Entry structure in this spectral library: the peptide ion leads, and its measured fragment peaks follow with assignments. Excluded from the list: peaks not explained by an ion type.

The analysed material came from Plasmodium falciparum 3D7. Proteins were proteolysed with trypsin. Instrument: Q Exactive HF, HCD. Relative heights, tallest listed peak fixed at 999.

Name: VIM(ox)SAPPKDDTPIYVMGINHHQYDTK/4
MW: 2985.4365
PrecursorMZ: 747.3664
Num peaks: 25
213.160 515 b2
230.149 186 y2-H2O
248.160 999 y2
306.112 244 M(ox)SA internal
323.208 244 PPK internal
360.195 287 b3
363.186 218 y3
374.204 130 PIY internal
447.229 165 b4
500.257 189 b5-H2O
526.251 237 y4
553.263 305 PPKDD internal
606.792 167 y10++
636.292 396 y5-H2O
654.311 622 y5
672.314 246 y11++
721.842 178 y12++
791.373 409 y6
803.371 373 y13++
823.739 127 y21+++
928.430 230 y7
1042.474 233 y8
1195.543 209 y10-NH3
1212.589 413 y10
1343.614 342 y11
Est. probability: 0.99

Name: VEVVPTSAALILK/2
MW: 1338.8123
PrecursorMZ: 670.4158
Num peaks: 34
102.056 28 E immonium
129.102 86 y1-H2O
130.087 31 y1-NH3
147.114 45 y1
171.113 27 PT-CO internal
171.149 83 VV-CO internal
181.097 19 PT-H2O internal
199.109 27 PT internal
199.146 29 VV internal
201.123 237 a2
227.175 23 LI internal
229.118 999 b2
260.198 41 y2
268.130 17 PTS-H2O internal
286.141 18 PTS internal
298.214 17 ALI internal
300.192 20 a3
310.177 16 b3-H2O
328.186 444 b3
343.200 36 SAAL internal
357.179 38 PTSA internal
373.284 28 y3
428.214 113 PTSAA internal
457.289 32 y9++
486.366 49 y4
541.297 246 PTSAAL internal
557.406 33 y5
628.439 15 y6
715.474 56 y7
816.518 45 y8
895.566 15 y9-H2O
913.570 360 y9
1012.639 45 y10
1111.711 28 y11
Est. probability: 0.99

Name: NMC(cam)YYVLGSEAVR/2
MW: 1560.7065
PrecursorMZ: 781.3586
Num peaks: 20
133.043 578 C(cam) immonium
136.075 491 Y immonium
175.119 515 y1
218.095 396 a2
246.091 290 b2
292.078 75 MC(cam) internal
296.105 335 C(cam)Y-CO internal
324.101 197 C(cam)Y internal
345.223 184 y3
389.095 109 b3-NH3
406.120 535 b3
426.200 68 YYV internal
487.163 200 C(cam)YY internal
561.296 144 y5
618.318 999 y6
731.403 862 y7
830.473 748 y8
993.538 764 y9
1156.596 652 y10
1316.631 401 y11
Est. probability: 0.99

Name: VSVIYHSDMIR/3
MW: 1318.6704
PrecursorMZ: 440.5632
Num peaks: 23
104.053 68 M immonium
110.072 999 H immonium
112.087 73 R-NH3 immonium
136.076 702 Y immonium
158.092 149 y1-NH3
159.113 887 a2
169.097 163 b2-H2O
175.119 664 y1
187.108 642 b2
271.175 76 y2-NH3
300.190 116 SVI internal
334.105 99 SDM internal
370.678 106 y6-H2O++
379.684 414 y6++
414.213 69 IYH internal
419.243 294 y3
452.208 59 y7-H2O++
461.212 98 y7++
534.273 156 y4
621.301 772 y5
758.361 641 y6
921.422 655 y7
1034.499 154 y8
Est. probability: 0.99